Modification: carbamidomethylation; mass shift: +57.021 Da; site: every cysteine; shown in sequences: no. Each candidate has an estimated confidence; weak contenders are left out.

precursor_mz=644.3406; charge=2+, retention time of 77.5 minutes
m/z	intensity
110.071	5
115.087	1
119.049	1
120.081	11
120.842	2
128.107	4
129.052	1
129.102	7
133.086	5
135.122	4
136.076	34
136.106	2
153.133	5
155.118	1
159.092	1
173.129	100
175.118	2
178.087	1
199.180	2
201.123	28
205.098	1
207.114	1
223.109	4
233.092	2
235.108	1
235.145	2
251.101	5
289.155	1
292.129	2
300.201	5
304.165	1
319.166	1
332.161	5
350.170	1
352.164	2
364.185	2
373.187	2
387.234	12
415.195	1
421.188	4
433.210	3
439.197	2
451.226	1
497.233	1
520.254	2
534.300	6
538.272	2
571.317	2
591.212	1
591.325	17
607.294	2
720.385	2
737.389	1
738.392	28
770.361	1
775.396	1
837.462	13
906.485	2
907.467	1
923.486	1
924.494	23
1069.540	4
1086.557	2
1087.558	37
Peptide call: TVYSVFGFSFK[Label:13C(6)]
Estimated probability: 0.99
Modifications: a heavy SILAC label on K11 | Chemical formula: C58[13C]6H88N12O16 | Precursor mass error: +1.9 ppm | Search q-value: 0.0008 | Source protein: Threonine--tRNA ligase 1, cytoplasmic (Tars1, Q9D0R2) | Position in protein: 484-494 | Species: Mus musculus | Neutral mass: 1286.667 Da | Residues the ladder does not order: T1-V2
Assigned peaks:
120.08	imm F
135.12	y1-H2O+
136.08	imm Y
136.11	y1-NH3+
153.13	y1+
173.13	a2+
201.12	b2+
205.10	int. FG
207.11	int. FS-CO
223.11	int. YS-CO
233.09	int. YS-H2O
235.11	int. FS
251.10	int. YS
292.13	int. GFS
300.20	y2+
304.17	int. VFG
332.16	int. VYS-H2O
350.17	int. VYS
352.16	int. FGF
364.19	b3+
387.23	y3+
433.21	b4-H2O+
439.20	int. FGFS
534.30	y4+
591.33	y5+
720.39	y6-H2O+
738.39	y6+
837.46	y7+
906.49	y8-H2O+
907.47	y8-NH3+
924.49	y8+
1069.54	y9-H2O+
1087.56	y9+

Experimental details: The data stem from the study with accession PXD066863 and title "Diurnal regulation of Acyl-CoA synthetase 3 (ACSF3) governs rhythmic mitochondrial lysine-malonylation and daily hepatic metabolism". The origin of the sample is Mus musculus. Digestion enzyme: trypsin. For these measurements the instrument was Orbitrap Exploris 480 and fragmentation was done by HCD.